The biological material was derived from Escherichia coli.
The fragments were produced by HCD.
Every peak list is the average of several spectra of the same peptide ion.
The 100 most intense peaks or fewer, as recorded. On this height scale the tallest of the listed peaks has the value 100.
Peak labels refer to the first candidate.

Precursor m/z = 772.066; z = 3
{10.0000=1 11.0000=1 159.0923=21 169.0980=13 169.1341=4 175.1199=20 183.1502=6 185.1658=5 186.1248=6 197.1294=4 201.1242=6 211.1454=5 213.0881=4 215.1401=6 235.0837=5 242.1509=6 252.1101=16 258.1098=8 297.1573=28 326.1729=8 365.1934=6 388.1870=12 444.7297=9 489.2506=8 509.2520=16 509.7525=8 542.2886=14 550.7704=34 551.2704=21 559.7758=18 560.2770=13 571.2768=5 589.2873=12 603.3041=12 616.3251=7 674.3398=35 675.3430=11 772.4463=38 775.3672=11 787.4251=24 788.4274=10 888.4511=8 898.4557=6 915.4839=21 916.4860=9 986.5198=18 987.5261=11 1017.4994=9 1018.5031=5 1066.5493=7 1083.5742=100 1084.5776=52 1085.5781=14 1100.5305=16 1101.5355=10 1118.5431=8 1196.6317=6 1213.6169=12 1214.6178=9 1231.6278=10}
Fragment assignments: 175.1199 y1 | 603.3041 y4 | 674.3398 y5 | 787.4251 y6 | 915.4839 y7 | 986.5198 y8 | 1083.5742 y9 | 542.2886 y9^2 | 252.1101 b2 | 365.1934 b3 | 589.2873 b5 | 775.3672 b6 | 388.1870 b6^2 | 888.4511 b7 | 444.7297 b7^2 | 1017.4994 b8 | 509.2520 b8^2 | 1118.5431 b9 | 559.7758 b9^2 | 1231.6278 b10 | 898.4557 y7-NH3 | 1066.5493 y9-NH3 | 235.0837 b2-NH3 | 571.2768 b5-H2O | 1100.5305 b9-H2O | 550.7704 b9-H2O^2 | 1213.6169 b10-H2O | 169.0980 PA internal | 183.1502 LP-CO internal | 197.1294 TL-H2O internal | 201.1242 LS internal | 211.1454 LP internal | 215.1401 TL internal | 242.1509 QI internal | 297.1573 PAQ internal | 159.0923 Imm-W | 509.7525 b8^2+i | 551.2704 b9-H2O^2+i | 560.2770 b9^2+i | 675.3430 y5+i | 788.4274 y6+i | 916.4860 y7+i | 987.5261 y8+i | 1018.5031 b8+i | 1084.5776 y9+i | 1085.5781 y9+2i | 1101.5355 b9-H2O+i | 1214.6178 b10-H2O+i
ID: NHLSHWLETLPAQIANWQR (0.99)
Mods: none; Molecular formula: C105H156N32O28; Theoretical neutral mass: 2313.1767 Da; Intensity explained: 89%; Organism: Escherichia coli; Order taken from the database: N1-H2, S4-H5, N16-Q18